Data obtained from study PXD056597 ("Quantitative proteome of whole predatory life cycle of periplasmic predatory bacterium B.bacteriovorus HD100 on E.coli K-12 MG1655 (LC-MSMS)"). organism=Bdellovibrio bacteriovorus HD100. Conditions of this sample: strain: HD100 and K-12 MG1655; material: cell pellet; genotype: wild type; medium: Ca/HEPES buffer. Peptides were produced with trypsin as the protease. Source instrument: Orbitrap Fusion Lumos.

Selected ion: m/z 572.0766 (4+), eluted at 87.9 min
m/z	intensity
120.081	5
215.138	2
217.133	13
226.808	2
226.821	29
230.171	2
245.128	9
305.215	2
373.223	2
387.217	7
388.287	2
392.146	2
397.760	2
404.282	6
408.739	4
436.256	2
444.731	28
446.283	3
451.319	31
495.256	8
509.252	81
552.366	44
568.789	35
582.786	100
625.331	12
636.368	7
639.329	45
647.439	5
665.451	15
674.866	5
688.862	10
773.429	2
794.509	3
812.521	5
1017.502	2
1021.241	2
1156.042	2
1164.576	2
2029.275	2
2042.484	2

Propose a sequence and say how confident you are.
- (tmtpro)-MVTHDEFLVPFLTK(tmtpro) (99%)

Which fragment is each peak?
582.786 = b7 2+, 509.252 = b6 2+, 639.329 = b8 2+, 552.366 = y2, 451.319 = y1, 444.731 = b5 2+, 665.451 = y3, 217.133 = internal PF-CO, 688.862 = b9 2+, 245.128 = internal PF, 636.368 = b3, 387.217 = b4 2+, 120.081 = Imm-F, 647.439 = y3-H2O, 812.521 = y4, 446.283 = y5-H2O 2+, 794.509 = y4-H2O, 215.138 = internal LT, 1017.502 = b6, 436.256 = b1, 773.429 = b4, 305.215 = tag ion, 1164.576 = b7, 397.760 = y4-H2O 2+, 392.146 = internal DEF

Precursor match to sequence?
Calculated m/z: 572.0769; error: -0.6 ppm.

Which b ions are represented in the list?
b1, b3, b4, b5, b6, b7, b8 and b9.

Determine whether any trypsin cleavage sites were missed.
None were missed.